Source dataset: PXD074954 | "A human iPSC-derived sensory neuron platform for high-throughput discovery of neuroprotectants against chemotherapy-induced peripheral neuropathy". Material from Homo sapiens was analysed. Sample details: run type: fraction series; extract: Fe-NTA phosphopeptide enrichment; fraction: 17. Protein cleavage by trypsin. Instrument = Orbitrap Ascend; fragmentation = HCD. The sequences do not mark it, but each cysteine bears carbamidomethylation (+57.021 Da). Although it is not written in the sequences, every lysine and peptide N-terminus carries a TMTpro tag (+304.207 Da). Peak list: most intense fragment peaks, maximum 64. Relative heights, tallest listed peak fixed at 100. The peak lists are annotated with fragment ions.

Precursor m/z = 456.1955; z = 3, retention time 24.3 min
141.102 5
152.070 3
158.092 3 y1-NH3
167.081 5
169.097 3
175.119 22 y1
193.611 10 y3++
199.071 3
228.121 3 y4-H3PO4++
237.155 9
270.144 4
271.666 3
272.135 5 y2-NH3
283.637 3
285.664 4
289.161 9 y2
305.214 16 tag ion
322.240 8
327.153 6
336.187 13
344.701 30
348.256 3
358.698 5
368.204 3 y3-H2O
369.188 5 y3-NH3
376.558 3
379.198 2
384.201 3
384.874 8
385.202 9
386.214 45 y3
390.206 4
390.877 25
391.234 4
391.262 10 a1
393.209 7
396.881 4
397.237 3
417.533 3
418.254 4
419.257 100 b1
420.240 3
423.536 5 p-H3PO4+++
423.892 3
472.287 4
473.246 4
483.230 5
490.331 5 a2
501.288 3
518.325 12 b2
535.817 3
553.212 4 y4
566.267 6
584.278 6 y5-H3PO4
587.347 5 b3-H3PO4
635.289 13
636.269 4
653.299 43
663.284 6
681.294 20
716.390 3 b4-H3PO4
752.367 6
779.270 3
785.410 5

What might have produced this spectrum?
NVS(ph)ES(ph)PNR (0.99)